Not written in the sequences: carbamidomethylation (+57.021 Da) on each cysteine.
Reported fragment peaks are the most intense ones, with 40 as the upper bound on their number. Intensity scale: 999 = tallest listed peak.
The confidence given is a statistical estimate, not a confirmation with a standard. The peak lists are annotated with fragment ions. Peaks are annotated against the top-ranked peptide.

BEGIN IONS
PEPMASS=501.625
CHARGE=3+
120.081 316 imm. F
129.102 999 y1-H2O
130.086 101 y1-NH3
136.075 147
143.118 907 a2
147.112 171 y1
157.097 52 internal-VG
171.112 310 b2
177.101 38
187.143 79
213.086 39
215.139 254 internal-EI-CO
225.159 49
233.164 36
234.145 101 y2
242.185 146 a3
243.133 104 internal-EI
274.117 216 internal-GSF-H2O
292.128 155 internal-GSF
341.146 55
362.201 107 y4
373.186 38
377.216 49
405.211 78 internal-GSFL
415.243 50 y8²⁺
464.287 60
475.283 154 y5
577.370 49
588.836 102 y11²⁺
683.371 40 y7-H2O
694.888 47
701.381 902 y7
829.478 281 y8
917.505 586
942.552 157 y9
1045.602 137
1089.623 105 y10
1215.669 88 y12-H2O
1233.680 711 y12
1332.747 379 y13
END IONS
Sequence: GLVGSFLKPEIGASK 0.99
Modified residues: none
Molecular formula: C69H115N17O20
Calculated mass: 1501.8504 Da
Matched intensity: 83%
Bonds covered: 11 of 14
Protein match: Candidate beta-D-glycosidase/alpha-L-glycosidase Glycoside hydrolase family 43 (Fjoh_4087, A5FCH5)
Position in protein: 51-65
Organism: Flavobacterium johnsoniae
Measured neutral mass: 1501.853 Da
Order taken from the database: G1-L2, P9-E10, G12-A13

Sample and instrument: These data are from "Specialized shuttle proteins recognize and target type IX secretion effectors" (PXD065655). Source organism: Flavobacterium johnsoniae. Conditions of this sample: strain: CJ1827 (streptomycin-resistant derivative of ATCC 17061); material: cell lysate; medium: Casitone Yeast Extract (CYE); extract: anti-GFP co-immunoprecipitation after DSSO cross-linking. Digest: trypsin. For these measurements the instrument was Q Exactive Plus. Fragments with a clear isotope pattern were recalculated as singly charged ions.